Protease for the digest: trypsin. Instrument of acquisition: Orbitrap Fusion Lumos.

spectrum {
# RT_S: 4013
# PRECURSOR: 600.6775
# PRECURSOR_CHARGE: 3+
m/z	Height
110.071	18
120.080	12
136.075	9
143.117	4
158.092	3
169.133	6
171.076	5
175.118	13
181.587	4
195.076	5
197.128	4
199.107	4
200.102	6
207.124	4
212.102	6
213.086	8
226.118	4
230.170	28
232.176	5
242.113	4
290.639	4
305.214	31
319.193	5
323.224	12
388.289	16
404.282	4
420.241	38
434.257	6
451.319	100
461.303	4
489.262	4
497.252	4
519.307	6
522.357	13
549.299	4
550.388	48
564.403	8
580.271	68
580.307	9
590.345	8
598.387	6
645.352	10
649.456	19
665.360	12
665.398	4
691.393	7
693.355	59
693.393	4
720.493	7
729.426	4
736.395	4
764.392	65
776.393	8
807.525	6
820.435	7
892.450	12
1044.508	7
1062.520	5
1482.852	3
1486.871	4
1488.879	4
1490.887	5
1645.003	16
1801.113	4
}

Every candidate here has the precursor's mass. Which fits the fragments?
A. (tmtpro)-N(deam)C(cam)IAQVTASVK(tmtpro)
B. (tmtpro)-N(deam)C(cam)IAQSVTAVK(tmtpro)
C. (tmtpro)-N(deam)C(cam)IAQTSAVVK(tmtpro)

C, namely (tmtpro)-N(deam)C(cam)IAQTSAVVK(tmtpro).

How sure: 99%
Matched peaks:
  451.319 y1
  580.271 b2
  764.392 b4
  693.355 b3
  550.388 y2
  420.241 b1
  305.214 cleaved tag
  649.456 y3
  892.450 b5
  665.360 a3
  720.493 y4
  200.102 internal AQ
  807.525 y5
  1062.520 b7-18
  736.395 a4